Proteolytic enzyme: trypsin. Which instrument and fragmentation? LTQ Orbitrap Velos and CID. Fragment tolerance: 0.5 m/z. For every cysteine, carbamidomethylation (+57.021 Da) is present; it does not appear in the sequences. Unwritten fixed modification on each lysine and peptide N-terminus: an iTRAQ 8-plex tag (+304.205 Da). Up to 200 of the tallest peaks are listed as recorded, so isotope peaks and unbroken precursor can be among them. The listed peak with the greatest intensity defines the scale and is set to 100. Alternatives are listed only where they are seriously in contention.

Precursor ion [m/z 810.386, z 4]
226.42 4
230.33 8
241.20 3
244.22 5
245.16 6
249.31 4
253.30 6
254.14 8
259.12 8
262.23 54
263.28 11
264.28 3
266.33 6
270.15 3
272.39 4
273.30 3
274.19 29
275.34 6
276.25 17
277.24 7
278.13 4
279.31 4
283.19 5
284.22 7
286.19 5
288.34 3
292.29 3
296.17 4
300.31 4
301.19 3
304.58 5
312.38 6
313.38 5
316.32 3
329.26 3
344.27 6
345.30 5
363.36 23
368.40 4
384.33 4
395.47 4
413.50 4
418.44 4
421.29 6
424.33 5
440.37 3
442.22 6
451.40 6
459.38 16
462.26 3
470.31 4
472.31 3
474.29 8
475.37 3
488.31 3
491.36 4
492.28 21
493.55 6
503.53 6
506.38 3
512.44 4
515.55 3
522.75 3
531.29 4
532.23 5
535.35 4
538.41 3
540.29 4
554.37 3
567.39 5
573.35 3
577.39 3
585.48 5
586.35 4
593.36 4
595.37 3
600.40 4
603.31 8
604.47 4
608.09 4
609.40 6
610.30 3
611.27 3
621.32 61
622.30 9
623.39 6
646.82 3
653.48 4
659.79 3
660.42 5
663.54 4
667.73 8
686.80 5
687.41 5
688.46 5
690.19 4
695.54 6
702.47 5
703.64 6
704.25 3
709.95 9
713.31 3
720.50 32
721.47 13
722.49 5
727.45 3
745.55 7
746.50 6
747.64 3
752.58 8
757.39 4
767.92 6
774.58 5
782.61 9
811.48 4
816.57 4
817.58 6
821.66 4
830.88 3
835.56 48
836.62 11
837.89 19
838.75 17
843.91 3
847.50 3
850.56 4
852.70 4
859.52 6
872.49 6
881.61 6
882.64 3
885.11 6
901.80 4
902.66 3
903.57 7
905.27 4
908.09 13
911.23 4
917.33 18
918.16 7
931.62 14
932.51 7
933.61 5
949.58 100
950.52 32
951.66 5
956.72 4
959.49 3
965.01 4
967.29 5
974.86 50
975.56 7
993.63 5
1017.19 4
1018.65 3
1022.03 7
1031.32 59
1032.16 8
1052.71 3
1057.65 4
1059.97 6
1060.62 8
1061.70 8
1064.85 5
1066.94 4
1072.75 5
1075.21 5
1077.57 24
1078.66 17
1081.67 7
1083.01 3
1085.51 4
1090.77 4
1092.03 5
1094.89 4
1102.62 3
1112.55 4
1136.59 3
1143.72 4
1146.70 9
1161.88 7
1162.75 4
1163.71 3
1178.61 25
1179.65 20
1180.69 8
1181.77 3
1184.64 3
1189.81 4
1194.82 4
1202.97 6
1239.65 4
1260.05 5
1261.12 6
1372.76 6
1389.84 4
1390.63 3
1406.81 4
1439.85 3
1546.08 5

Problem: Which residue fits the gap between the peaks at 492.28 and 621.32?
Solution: Gap: 129.04 | Match: glutamate (E) | Residue mass: 129.04

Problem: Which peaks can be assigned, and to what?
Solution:
ion	m/z
y8	949.58
y5	621.32
b16^2+	1031.32
y2	262.23
b15^2+	974.86
y7	835.56
y8 isotope	950.52
y6	720.50
y10	1178.61
y9	1077.57
y3	363.36
y4	492.28
y10 isotope	1179.65
b12^2+ or y15-H2O^2+	837.89
b14^2+	917.33
y9 isotope	1078.66
y8-H2O	931.62
b14-H2O^2+	908.09
y6 isotope	721.47
y7 isotope	836.62
y5 isotope	622.30
y12	1406.81

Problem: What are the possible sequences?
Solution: VTAEDFVHDVEQSADITQNDVEETSR
Estimated confidence: confident

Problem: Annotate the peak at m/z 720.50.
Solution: The ion y6 gives the peak at m/z 720.50; it corresponds to the last 6 residues (VEETSR), charge 1+.

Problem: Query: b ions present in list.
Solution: b14, b15 and b16.

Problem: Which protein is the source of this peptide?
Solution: Zinc finger protein 462 (Zfp462, A0ABK0LIX2, Rattus norvegicus), residues 1541 to 1566.